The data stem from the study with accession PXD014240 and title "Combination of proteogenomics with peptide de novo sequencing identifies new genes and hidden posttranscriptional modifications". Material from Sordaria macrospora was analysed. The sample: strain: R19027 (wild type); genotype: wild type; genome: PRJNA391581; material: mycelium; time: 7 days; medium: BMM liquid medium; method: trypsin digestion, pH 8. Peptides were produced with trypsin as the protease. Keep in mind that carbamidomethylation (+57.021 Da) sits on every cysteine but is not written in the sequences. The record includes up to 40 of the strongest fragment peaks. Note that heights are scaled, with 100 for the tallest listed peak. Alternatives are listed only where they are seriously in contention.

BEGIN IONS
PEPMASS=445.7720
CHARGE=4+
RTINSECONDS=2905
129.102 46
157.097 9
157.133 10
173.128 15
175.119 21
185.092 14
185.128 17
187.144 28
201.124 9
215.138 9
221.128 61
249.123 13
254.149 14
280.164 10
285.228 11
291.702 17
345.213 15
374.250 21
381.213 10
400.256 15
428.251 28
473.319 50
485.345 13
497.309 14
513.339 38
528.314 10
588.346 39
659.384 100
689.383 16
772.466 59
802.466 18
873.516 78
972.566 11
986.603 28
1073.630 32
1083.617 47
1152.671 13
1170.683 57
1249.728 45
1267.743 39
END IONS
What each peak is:
ion	m/z
PS-CO internal	157.097
IA-CO internal	157.133
SL-CO internal	173.128
y1	175.119
PS internal	185.092
IA internal	185.128
LT-CO internal	187.144
SL internal	201.124
LT internal	215.138
a3	285.228
y3	374.250
b4	400.256
y4	473.319
a5	485.345
b5	513.339
y10-H2O²⁺	528.314
y5	588.346
y6	659.384
y7	772.466
y8	873.516
y9	986.603
y10	1073.630
y11-H2O	1152.671
y11	1170.683
y12-H2O	1249.728
y12	1267.743
Top candidate: LKASLPPSLTIADVAKR
Match probability: 0.99
Modifications: none
Calculated monoisotopic mass: 1779.0618 Da
Mass error: -1.6 ppm
Matched intensity: 71%
Bond coverage: 12 of 16
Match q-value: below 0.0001
From protein: 60S ribosomal protein L38 (SMACR_03089, A0A8S8ZGZ8)
Taxon: Sordaria macrospora
Measured neutral mass: 1779.059 Da
Further peaks fit a co-eluting peptide: TFLAVLDTKPTK [z=3] - b2 249.123, y3 345.213, y6 689.383, y7 802.466, y9 972.566